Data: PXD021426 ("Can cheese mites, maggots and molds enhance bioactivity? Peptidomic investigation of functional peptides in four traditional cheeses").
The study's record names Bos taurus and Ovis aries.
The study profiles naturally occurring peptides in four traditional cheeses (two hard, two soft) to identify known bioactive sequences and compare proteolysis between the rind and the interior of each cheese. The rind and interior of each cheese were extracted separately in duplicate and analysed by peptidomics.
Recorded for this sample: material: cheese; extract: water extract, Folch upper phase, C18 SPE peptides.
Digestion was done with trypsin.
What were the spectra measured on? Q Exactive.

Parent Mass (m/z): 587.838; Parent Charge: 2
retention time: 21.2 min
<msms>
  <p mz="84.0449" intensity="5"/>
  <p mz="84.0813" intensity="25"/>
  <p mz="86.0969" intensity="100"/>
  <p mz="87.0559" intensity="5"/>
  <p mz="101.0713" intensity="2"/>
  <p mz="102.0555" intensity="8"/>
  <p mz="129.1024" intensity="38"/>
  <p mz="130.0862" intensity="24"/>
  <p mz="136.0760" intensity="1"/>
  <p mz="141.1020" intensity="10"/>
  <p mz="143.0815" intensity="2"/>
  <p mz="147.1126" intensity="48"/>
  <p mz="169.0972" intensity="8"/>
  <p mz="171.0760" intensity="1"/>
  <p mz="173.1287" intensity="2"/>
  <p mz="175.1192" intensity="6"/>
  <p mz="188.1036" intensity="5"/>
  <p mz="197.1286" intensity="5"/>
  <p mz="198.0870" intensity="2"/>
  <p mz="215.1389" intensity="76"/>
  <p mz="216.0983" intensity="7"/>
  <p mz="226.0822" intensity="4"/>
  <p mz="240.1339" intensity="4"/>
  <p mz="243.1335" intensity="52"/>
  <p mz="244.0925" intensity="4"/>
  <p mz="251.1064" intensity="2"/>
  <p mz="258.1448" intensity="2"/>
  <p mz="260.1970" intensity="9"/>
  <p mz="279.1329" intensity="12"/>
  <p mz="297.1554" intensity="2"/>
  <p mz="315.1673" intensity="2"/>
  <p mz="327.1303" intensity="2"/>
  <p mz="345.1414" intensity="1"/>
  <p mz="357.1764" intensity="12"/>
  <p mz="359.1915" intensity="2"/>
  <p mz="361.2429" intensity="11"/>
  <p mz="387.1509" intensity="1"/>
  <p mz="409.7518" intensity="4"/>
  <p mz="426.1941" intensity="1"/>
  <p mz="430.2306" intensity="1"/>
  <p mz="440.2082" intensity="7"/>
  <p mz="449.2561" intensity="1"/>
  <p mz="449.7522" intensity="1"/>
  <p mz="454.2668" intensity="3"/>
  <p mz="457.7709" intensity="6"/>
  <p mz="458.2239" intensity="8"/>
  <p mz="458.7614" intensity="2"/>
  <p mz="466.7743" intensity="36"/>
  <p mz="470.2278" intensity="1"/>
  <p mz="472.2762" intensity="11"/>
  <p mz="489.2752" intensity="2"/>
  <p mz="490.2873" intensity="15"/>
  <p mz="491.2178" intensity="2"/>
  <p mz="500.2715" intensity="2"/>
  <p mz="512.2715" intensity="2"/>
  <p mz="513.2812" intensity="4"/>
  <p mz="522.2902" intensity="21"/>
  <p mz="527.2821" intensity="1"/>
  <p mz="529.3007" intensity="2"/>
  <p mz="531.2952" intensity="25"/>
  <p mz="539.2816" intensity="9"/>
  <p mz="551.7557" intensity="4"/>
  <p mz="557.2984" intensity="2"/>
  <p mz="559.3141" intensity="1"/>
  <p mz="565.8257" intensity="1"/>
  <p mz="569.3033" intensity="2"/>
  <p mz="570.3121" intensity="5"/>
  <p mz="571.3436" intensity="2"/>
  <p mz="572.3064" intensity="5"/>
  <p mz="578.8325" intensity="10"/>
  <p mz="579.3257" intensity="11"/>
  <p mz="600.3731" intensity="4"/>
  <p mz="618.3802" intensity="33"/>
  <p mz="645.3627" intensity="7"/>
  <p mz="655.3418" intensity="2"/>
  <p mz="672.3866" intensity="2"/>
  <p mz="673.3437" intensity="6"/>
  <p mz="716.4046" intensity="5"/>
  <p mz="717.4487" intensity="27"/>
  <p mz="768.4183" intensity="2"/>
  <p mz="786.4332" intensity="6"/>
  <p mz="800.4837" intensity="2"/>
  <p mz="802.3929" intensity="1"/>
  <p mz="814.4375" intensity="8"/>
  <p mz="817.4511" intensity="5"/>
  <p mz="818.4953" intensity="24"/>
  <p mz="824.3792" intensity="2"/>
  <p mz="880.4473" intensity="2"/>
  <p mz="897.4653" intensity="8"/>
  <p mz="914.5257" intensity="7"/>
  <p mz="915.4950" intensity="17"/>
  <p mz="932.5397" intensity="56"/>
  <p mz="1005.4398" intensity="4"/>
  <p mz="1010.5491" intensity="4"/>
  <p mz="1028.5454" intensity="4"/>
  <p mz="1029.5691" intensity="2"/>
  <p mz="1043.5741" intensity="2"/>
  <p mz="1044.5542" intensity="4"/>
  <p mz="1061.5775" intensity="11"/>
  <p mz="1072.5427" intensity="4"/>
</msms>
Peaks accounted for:
* 84.0449 = E-18 immonium
* 84.0813 = K-17 immonium
* 86.0969 = L/I immonium
* 87.0559 = N immonium
* 102.0555 = E immonium
* 129.1024 = y1-18
* 130.0862 = y1-17
* 147.1126 = y1
* 188.1036 = int. NT-28
* 198.0870 = int. NT-18
* 215.1389 = a2
* 216.0983 = int. NT
* 226.0822 = int. EN-18
* 240.1339 = int. KE-18
* 243.1335 = b2
* 244.0925 = int. EN
* 258.1448 = int. KE
* 260.1970 = y2
* 297.1554 = int. NTV-18
* 315.1673 = int. NTV
* 327.1303 = int. ENT-18
* 345.1414 = int. ENT
* 357.1764 = b3
* 359.1915 = int. KET
* 361.2429 = y3
* 409.7518 = y7^2+
* 430.2306 = a4
* 440.2082 = b4-18
* 457.7709 = y8-18^2+
* 458.2239 = b4
* 466.7743 = y8^2+
* 472.2762 = y4-18
* 490.2873 = y4
* 522.2902 = y9-18^2+
* 529.3007 = a5
* 531.2952 = y9^2+
* 539.2816 = b5-18
* 557.2984 = b5
* 578.8325 = parent-18^2+
* 579.3257 = parent-17^2+
* 600.3731 = y5-18
* 618.3802 = y5
* 717.4487 = y6
* 786.4332 = a7
* 800.4837 = y7-18
* 814.4375 = b7
* 818.4953 = y7
* 897.4653 = b8-18
* 914.5257 = y8-18
* 932.5397 = y8
* 1010.5491 = b9-18
* 1043.5741 = y9-18
* 1044.5542 = y9-17
* 1061.5775 = y9
Putative peptide: LENTVKETIK
Certainty: 99%
Elemental formula: C51H91N13O18
Measured neutral mass: 1173.661 Da
Stretches of unproven order: none